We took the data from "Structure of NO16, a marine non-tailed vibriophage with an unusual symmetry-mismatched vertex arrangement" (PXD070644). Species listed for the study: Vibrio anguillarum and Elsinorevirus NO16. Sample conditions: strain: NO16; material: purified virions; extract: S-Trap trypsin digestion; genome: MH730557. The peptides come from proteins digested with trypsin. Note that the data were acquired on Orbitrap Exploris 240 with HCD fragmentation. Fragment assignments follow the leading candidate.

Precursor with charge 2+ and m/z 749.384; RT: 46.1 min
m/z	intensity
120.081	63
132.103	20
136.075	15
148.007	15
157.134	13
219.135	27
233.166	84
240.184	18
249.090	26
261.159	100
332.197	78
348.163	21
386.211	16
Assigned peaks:
mz,ion
120.081,Imm-F
132.103,y1
219.135,y2
233.166,a2
249.090,internal TM(+15.99)
261.159,b2
332.197,b3
348.163,y3-H2O
Match: LFALGTSNVQTM(+15.99)SL
Match probability: 0.65
Not ruled out: n/a
Neutral mass: 1496.753 Da